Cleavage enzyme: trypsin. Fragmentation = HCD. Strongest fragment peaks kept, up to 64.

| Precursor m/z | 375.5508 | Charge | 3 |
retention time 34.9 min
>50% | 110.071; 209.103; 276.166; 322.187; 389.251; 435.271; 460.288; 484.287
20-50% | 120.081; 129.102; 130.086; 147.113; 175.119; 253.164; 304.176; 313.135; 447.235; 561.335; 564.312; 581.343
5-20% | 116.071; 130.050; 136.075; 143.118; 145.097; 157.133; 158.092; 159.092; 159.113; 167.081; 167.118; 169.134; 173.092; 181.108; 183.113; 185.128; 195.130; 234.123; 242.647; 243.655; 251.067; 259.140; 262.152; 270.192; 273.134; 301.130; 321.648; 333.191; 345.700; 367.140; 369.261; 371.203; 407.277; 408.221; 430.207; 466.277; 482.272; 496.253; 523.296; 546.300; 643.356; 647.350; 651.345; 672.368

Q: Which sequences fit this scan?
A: {"HALLETALTR": 0.99}

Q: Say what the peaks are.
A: 175.12 is y1, 276.17 is y2, 389.25 is y3, 195.13 is y3++, 460.29 is y4, 561.34 is y5, 209.10 is b2, 322.19 is b3, 435.27 is b4, 564.31 is b5, 158.09 is y1-NH3, 259.14 is y2-NH3, 672.37 is y6-H2O, 304.18 is b3-H2O, 546.30 is b5-H2O, 647.35 is b6-H2O, 181.11 is a2, 407.28 is a4, 145.10 is internal TA-CO, 157.13 is internal AL-CO, 173.09 is internal TA, 185.13 is internal AL, 110.07 is H immonium

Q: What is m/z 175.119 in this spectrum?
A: m/z: 175.119 | Ion: y1 | Description: the last residue (R), charge 1+